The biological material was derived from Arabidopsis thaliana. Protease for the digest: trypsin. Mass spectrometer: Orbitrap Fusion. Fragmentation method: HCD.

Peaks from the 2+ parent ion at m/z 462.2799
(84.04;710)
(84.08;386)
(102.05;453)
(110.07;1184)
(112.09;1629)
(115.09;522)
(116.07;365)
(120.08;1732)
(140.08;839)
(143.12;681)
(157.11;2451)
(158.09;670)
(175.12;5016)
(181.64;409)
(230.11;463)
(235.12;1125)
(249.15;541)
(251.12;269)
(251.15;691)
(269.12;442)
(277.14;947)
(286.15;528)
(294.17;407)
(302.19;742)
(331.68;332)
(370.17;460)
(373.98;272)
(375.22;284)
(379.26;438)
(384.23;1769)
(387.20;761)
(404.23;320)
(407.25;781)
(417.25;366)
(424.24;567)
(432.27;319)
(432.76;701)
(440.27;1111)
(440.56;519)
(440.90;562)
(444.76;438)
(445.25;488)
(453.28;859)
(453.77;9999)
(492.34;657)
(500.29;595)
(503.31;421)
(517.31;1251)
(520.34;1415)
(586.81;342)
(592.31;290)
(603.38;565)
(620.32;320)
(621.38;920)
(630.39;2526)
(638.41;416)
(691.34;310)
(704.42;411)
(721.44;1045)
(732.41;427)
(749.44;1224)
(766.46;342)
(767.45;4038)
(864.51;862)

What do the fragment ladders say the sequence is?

The precursor at m/z 462.2799 with charge 2+ has a neutral mass of 922.545 Da.

We read the y series from the C-terminus, starting from water plus a proton (19.018):
y1 175.12: +156.10 = R
y3 404.23: +229.11 = a gap consistent with Q + T
y4 517.31: +113.08 = L/I
y5 630.39: +113.08 = L/I
y6 767.45: +137.06 = H
MH+ - last y ion: 156.10 = R

b series, reading in from the N-terminus, initial value a proton (1.007):
b2 294.17: +293.16 = a gap consistent with H + R
b3 407.25: +113.08 = L/I
b4 520.34: +113.09 = L/I
b5 621.38: +101.04 = T
b6 749.44: +128.06 = Q
What remains between the final b ion and the whole peptide (MH+, less water)? 156.10 = R

The peptide that matches is RHLLTQR, with a calculated mass of 922.546 Da. The masses do not tell L from I, so that choice is not read from the ladders.

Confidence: 0.99
Fragment assignments: imm. Q-NH3 84.04; imm. H 110.07; imm. R-NH3 112.09; y1-H2O+ 157.11; y1-NH3+ 158.09; y1+ 175.12; internal TQ 230.11; internal HL 251.15; b2-NH3+ 277.14; y2-NH3+ 286.15; b2+ 294.17; b5-H2O++ 302.19; b6++ 375.22; a3+ 379.26; y6++ 384.23; y3-NH3+ 387.20; y3+ 404.23; b3+ 407.25; p-H2O++ 453.28; p-NH3++ 453.77; a4+ 492.34; b4-NH3+ 503.31; y4+ 517.31; b4+ 520.34; b5-H2O+ 603.38; b5+ 621.38; y5+ 630.39; a6+ 721.44; b6-NH3+ 732.41; b6+ 749.44; y6+ 767.45